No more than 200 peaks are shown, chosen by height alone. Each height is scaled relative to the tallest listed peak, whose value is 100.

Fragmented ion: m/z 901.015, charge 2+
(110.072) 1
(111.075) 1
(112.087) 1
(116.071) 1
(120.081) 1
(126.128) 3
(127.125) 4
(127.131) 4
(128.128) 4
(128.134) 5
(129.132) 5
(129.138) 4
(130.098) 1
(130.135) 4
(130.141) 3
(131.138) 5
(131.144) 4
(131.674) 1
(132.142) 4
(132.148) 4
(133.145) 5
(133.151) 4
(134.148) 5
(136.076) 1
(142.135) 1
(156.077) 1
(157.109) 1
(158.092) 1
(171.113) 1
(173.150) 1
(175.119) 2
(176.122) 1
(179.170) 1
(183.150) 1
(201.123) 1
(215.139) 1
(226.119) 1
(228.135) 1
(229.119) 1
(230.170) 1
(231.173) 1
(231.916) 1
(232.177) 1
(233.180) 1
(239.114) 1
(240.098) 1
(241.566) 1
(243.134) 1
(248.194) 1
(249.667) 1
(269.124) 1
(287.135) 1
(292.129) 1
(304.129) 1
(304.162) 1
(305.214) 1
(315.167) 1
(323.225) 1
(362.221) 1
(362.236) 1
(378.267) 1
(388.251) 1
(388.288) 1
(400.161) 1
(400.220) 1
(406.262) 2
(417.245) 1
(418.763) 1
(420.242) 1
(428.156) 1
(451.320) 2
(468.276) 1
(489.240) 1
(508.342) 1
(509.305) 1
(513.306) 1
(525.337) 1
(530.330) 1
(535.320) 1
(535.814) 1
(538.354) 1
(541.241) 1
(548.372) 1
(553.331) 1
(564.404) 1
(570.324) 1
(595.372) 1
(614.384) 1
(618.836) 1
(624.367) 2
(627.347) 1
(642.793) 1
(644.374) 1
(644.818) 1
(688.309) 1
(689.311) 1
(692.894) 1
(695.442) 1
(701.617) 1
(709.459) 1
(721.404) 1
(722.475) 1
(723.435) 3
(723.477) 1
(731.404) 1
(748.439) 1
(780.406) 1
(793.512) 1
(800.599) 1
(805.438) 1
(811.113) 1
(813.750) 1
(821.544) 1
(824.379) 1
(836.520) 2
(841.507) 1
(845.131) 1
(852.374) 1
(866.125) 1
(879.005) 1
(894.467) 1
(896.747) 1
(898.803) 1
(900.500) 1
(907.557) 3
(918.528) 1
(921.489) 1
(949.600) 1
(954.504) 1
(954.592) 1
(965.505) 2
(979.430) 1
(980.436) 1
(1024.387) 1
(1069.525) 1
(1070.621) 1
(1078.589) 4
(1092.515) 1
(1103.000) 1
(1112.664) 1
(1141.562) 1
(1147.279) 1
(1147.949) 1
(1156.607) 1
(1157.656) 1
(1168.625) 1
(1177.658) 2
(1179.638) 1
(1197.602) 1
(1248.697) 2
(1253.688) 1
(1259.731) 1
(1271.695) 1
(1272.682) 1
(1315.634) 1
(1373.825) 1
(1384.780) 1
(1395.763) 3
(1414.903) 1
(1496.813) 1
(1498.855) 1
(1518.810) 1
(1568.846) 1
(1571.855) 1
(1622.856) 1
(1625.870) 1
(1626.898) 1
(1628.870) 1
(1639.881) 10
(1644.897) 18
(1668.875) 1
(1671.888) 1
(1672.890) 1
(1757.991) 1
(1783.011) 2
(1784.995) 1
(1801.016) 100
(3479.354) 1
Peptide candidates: {"(+304.21)-TFAVLAYSNILER": 0.99}
Theoretical neutral mass: 1800.0106 Da
Bonds covered: 12 of 12
Taxon: Python bivittatus
Measured neutral mass: 1800.015 Da
Stretches of unproven order: none
Fragment matches: [(112.087, "imm(R-NH3)"), (120.081, "imm(F)"), (126.128, "reporter ion"), (127.125, "reporter ion"), (127.131, "reporter ion"), (128.128, "reporter ion"), (128.134, "reporter ion"), (129.132, "reporter ion"), (129.138, "reporter ion"), (130.135, "reporter ion"), (130.141, "reporter ion"), (131.138, "reporter ion"), (131.144, "reporter ion"), (132.142, "reporter ion"), (132.148, "reporter ion"), (133.145, "reporter ion"), (133.151, "reporter ion"), (134.148, "reporter ion"), (136.076, "imm(Y)"), (157.109, "y1-H2O"), (158.092, "y1-NH3"), (175.119, "y1"), (176.122, "y1 isotope"), (287.135, "y2-NH3"), (304.162, "y2"), (305.214, "whole tag"), (378.267, "a1"), (400.220, "y3-NH3"), (406.262, "b1"), (417.245, "y3"), (513.306, "y4-NH3"), (525.337, "a2"), (530.330, "y4"), (535.320, "b2-H2O"), (553.331, "b2"), (624.367, "b3"), (627.347, "y5-NH3"), (644.374, "y5"), (695.442, "a4"), (723.435, "b4"), (731.404, "y6"), (836.520, "b5"), (894.467, "y7"), (907.557, "b6"), (965.505, "y8"), (1070.621, "b7"), (1078.589, "y9"), (1157.656, "b8"), (1177.658, "y10"), (1248.697, "y11"), (1253.688, "b9-H2O"), (1271.695, "b9"), (1384.780, "b10"), (1395.763, "y12"), (1626.898, "b12"), (1801.016, "precursor")]

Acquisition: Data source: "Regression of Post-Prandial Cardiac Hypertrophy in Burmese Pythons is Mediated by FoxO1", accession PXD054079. The sample was sourced from Python bivittatus. The sample: material: heart ventricle tissue; mixed: pooled feeding timepoints (TMT multiplex). Cleavage enzyme: trypsin. Instrument of acquisition: Q Exactive HF-X. The peak lists were processed by MaxQuant, which moves fragments of known charge to their 1+ m/z.